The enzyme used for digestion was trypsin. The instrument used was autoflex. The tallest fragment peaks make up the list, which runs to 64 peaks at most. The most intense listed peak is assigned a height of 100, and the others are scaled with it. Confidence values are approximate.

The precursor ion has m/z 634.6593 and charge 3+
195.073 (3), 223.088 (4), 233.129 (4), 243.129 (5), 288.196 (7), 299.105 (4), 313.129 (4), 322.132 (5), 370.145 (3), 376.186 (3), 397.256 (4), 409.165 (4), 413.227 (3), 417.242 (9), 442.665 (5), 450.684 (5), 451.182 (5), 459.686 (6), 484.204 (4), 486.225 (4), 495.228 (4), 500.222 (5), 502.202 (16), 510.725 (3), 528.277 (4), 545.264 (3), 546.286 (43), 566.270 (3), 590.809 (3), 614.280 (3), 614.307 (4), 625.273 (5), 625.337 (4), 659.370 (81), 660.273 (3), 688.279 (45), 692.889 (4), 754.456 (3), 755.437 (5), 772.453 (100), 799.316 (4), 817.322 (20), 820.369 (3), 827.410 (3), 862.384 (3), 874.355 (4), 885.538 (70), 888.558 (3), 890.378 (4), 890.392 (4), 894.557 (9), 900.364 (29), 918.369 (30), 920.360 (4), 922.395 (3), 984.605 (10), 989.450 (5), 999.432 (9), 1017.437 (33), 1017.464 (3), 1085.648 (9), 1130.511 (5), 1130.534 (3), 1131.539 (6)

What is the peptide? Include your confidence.
HYSNWETVLILEELR
Conf.: confident, 99%

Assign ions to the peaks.
772.45 y6 | 659.37 y5 | 885.54 y7 | 688.28 b5 | 546.29 y4 | 1017.44 b8 | 918.37 b7 | 900.36 b7-H2O | 817.32 b6 | 502.20 b4 | 984.61 y8 | 999.43 b8-H2O | 1085.65 y9 | 417.24 y3 | 459.69 b7 2+ | 451.18 b7-H2O 2+ iso1 | 1130.51 b9 | 450.68 b7-H2O 2+ | 500.22 b8-H2O 2+ | 409.17 b6 2+ | 528.28 y4-H2O | 890.38 a7 | 799.32 b6-H2O | 370.15 b3-H2O

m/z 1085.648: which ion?
The peak at m/z 1085.648 is assigned to y9, which represents the last 9 residues (TVLILEELR), charge 1+.

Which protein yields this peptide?
5'-nucleotidase domain-containing protein 1 (NT5DC1, Q5TFE4), residues 324 to 338.

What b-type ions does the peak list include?
b4, b5, b6, b7, b8 and b9.

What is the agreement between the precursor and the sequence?
Computed m/z 634.6634, giving -6.4 ppm error.